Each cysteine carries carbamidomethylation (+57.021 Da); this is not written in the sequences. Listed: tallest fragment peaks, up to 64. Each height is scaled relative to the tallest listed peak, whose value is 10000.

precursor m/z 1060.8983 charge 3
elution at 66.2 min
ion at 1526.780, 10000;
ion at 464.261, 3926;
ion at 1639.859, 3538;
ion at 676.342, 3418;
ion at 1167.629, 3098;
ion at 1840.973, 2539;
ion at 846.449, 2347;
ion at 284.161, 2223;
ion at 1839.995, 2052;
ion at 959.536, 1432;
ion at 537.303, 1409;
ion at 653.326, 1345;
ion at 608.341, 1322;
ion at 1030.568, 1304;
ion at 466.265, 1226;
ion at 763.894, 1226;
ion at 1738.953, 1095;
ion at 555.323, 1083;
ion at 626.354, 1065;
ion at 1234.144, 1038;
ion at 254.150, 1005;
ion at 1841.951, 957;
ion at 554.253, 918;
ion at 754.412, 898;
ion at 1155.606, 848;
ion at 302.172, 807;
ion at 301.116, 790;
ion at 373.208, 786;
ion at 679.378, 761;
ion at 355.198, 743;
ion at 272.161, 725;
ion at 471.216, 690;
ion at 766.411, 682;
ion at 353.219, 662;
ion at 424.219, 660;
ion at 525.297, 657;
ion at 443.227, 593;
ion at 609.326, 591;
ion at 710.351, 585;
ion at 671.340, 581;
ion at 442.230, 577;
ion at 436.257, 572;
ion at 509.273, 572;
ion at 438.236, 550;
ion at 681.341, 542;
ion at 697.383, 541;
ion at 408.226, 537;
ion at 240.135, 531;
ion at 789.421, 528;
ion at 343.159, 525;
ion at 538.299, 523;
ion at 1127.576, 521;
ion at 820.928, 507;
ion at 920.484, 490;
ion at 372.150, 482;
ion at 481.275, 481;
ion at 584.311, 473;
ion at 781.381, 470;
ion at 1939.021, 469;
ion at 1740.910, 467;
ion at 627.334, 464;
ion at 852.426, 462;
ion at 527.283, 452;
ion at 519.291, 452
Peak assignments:
464.261: y4
676.342: y6 +PD
789.421: y7 +L
846.449: y8 +G
959.536: y9 +L
1030.568: y10 +A
1167.629: y11 +H
584.311: y11²⁺
1526.780: y14 +PFD
763.894: y14²⁺
1639.859: y15 +L
1738.953: y16 +V
1839.995: y17 +T
920.484: y17²⁺
1939.021: y18 +V
1155.606: y23²⁺
302.172: b3 +TTV
373.208: b4 +A
284.161: b3-H2O
355.198: b4-H2O
442.230: b5-H2O
555.323: b6-H2O
626.354: b7-H2O
697.383: b8-H2O
754.412: b9-H2O
254.150: int. TVA-H2O
272.161: int. TVA
301.116: int. GGAD
681.341: int. PFDHAL
Peptide call: TTVASLAAGVGGADAVTVLPFDHALGLPDAFAR
Confidence: probable, 90%
Alternative assignments: n/a
Elemental formula: C143H226N38O44 | Calculated monoisotopic mass: 3179.6615 Da | Error: +3.6 ppm | Bonds covered: 15 of 32 | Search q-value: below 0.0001 | Protein: methylmalonyl-CoA mutase (OGH68_01715, A0ABY6I028) | Precursor neutral mass: 3179.673 Da

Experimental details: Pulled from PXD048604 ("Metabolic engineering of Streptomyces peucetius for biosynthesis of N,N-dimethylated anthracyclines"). The sample comes from Streptomyces peucetius subsp. caesius. Protein digestion was performed with trypsin. Acquisition: HCD on Q Exactive HF.